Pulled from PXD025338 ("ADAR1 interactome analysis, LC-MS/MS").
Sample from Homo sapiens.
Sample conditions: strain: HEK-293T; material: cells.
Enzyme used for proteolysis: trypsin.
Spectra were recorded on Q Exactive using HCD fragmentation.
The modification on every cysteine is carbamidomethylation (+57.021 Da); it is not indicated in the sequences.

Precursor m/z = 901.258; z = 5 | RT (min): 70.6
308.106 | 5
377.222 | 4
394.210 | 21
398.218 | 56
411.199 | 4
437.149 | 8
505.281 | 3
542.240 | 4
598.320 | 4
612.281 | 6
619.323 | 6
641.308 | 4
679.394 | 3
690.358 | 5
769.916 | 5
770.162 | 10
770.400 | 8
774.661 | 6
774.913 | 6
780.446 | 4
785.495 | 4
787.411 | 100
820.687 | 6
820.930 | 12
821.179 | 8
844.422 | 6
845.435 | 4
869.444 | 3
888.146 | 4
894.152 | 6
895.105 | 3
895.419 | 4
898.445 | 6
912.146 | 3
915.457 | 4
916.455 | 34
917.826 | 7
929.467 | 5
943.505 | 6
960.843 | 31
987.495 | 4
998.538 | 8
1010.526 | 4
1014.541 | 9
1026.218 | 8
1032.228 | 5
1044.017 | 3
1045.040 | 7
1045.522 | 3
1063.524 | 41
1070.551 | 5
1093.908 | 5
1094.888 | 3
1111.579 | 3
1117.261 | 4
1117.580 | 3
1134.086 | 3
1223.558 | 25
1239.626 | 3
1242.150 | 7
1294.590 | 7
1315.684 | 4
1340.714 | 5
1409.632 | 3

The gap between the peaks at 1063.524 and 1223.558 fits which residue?
gap=160.034; residue=cysteine (C) with carbamidomethylation; residue mass=160.031

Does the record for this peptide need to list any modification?
None.

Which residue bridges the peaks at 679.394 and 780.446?
Here the gap is 101.052, a match for threonine (T) with its residue mass of 101.048.

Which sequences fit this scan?
#1 IHFPLATYAPVISAEKAYHEQLTVAEITNACFEPANQMVK [99%]

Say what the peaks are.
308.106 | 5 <internal-CF>
377.222 | 4 <y_3>
394.210 | 21 <y_7^2>
398.218 | 56 <b_3>
411.199 | 4 <internal-PANQ>
437.149 | 8 <internal-CFE>
505.281 | 3 <y_4>
542.240 | 4 <internal-PANQM>
598.320 | 4 <n/a>
612.281 | 6 <y_10^2>
619.323 | 6 <y_5>
641.308 | 4 <internal-PANQMV>
679.394 | 3 <b_6>
690.358 | 5 <y_6>
769.916 | 5 <n/a>
770.162 | 10 <n/a>
770.400 | 8 <n/a>
774.661 | 6 <n/a>
774.913 | 6 <n/a>
780.446 | 4 <b_7>
785.495 | 4 <n/a>
787.411 | 100 <y_7>
820.687 | 6 <n/a>
820.930 | 12 <n/a>
821.179 | 8 <n/a>
844.422 | 6 <n/a>
845.435 | 4 <n/a>
869.444 | 3 <n/a>
888.146 | 4 <n/a>
894.152 | 6 <b_24^3>
895.105 | 3 <n/a>
895.419 | 4 <n/a>
898.445 | 6 <n/a>
912.146 | 3 <n/a>
915.457 | 4 <n/a>
916.455 | 34 <y_8>
917.826 | 7 <b_25^3>
929.467 | 5 <n/a>
943.505 | 6 <b_8>
960.843 | 31 <b_26^3>
987.495 | 4 <n/a>
998.538 | 8 <b_27^3>
1010.526 | 4 <n/a>
1014.541 | 9 <b_9>
1026.218 | 8 <n/a>
1032.228 | 5 <n/a>
1044.017 | 3 <n/a>
1045.040 | 7 <n/a>
1045.522 | 3 <y_9-H2O>
1063.524 | 41 <y_9>
1070.551 | 5 <n/a>
1093.908 | 5 <b_30^3>
1094.888 | 3 <n/a>
1111.579 | 3 <n/a>
1117.261 | 4 <n/a>
1117.580 | 3 <n/a>
1134.086 | 3 <n/a>
1223.558 | 25 <y_10>
1239.626 | 3 <n/a>
1242.150 | 7 <n/a>
1294.590 | 7 <y_11>
1315.684 | 4 <n/a>
1340.714 | 5 <b_24^2>
1409.632 | 3 <n/a>